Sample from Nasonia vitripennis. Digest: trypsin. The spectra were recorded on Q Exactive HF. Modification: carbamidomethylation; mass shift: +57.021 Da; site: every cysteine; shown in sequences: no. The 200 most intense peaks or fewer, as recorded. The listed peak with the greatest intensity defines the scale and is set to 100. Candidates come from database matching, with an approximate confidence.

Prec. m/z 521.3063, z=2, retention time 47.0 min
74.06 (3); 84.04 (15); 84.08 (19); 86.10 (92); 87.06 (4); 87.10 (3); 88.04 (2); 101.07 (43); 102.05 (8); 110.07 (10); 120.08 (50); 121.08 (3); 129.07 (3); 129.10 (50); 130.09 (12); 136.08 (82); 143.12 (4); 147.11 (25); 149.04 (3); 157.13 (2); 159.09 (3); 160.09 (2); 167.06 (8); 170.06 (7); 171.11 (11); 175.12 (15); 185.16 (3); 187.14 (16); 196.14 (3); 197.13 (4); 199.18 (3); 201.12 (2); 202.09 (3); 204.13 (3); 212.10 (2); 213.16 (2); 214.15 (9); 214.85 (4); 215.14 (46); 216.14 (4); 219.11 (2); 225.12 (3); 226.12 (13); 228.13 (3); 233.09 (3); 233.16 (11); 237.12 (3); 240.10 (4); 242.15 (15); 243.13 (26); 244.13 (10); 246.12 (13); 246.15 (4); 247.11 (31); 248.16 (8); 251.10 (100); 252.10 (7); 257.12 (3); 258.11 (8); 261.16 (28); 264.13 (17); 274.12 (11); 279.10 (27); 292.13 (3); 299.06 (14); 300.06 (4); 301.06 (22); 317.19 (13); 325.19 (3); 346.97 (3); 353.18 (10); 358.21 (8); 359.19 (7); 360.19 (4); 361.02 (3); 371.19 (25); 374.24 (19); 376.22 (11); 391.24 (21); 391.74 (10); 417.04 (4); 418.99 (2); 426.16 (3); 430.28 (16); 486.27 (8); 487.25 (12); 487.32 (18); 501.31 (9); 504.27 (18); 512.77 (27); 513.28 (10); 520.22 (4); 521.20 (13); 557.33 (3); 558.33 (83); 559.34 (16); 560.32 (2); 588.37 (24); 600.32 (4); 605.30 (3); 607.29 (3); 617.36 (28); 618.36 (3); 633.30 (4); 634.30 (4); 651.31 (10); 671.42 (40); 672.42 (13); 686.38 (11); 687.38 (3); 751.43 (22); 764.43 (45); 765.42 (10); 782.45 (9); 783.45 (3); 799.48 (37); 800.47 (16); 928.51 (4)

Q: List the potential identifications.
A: LEQLGALAAR
Confidence in the match: 99%

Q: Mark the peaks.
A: 84.04 Imm-E-18, 86.10 Imm-L/I, 87.10 Imm-L/I M+1, 101.07 Imm-Q, 102.05 Imm-E, 175.12 y1, 215.14 a2, 216.14 a2 M+1, 225.12 b2-18, 242.15 internal-LGA, 243.13 b2, 246.15 y2, 317.19 y3, 353.18 b3-18, 371.19 b3, 430.28 y4, 501.31 y5, 558.33 y6, 559.34 y6 M+1, 671.42 y7, 672.42 y7 M+1, 782.45 y8-17, 783.45 y8-17 M+1, 799.48 y8, 800.47 y8 M+1, 928.51 y9
Looks chimeric with: QYYTLLNK/2 at m/z 521.78, with 147.11 y1, 261.16 y2, 374.24 y3, 487.32 y4, 588.37 y5, 751.43 y6